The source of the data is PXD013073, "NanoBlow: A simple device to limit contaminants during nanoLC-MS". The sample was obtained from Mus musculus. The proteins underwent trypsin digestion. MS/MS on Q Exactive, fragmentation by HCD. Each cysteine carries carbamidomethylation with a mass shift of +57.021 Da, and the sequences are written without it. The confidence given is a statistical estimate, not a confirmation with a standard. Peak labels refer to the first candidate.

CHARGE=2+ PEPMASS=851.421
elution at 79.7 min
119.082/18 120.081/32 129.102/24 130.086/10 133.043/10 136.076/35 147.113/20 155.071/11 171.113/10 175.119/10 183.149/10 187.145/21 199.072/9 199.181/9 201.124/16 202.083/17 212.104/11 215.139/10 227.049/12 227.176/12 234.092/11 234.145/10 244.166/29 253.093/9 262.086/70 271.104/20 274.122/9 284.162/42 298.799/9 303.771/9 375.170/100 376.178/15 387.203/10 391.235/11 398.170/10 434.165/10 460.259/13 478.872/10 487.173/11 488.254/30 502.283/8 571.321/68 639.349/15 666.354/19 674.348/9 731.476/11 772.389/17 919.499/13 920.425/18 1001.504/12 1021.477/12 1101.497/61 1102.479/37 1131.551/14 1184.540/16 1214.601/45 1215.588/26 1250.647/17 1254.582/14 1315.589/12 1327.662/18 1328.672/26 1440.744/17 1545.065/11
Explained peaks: 147.113 = y1 | 244.166 = y2 | 391.235 = y3 | 1101.497 = y9 | 1214.601 = y10 | 1327.662 = y11 | 1440.744 = y12 | 262.086 = b2 | 375.170 = b3 | 488.254 = b4 | 129.102 = y1-H2O | 130.086 = y1-NH3 | 234.092 = a2 | 460.259 = a4 | 120.081 = imm F | 133.043 = imm C(cam) | 136.076 = imm Y | 1328.672 = y11 isotope
Potential peptides: {"TCLLICYTTNAFPK": "firm, 99%"}
Theoretical neutral mass: 1700.8266 Da
Matched intensity: 44%
From protein: Rho-related GTP-binding protein RhoG (Rhog, P84096)
Protein positions: 17-30
Protein's organism: Mus musculus
Measured neutral mass: 1700.827 Da